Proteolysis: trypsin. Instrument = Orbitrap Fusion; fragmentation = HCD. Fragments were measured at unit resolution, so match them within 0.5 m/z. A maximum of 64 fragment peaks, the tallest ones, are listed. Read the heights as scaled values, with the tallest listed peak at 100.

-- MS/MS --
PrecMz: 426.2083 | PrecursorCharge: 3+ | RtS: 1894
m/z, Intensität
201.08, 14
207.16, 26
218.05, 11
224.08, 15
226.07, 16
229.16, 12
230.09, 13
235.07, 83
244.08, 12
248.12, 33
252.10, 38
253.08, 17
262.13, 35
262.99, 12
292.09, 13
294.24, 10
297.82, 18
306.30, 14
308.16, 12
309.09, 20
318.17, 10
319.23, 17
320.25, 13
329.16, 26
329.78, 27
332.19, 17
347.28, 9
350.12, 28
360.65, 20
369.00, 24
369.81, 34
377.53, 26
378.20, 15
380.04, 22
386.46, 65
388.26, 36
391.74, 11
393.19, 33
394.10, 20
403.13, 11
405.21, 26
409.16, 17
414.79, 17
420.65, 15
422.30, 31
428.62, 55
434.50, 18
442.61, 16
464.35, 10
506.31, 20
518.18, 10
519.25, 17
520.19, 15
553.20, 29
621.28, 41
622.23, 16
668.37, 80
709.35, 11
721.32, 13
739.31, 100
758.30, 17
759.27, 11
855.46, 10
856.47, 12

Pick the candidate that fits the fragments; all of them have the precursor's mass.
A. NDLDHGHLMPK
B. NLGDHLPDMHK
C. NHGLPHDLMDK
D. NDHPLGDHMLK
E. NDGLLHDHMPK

NHGLPHDLMDK, candidate C.

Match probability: 99%
Labelled peaks:
| m/z | ion |
|---|---|
| 224.08 | a2 |
| 235.07 | b2-NH3 |
| 244.08 | y2-H2O |
| 252.10 | b2 |
| 262.13 | y2 |
| 292.09 | b3-NH3 |
| 309.09 | b3 |
| 386.46 | b7++ |
| 388.26 | y10+++ |
| 393.19 | y3 |
| 405.21 | b4-NH3 |
| 422.30 | b4 |
| 428.62 | y7++ |
| 506.31 | y4 |
| 519.25 | b5 |
| 621.28 | y5 |
| 622.23 | y5 isotope |
| 758.30 | y6 |
| 759.27 | y6 isotope |
| 855.46 | y7 |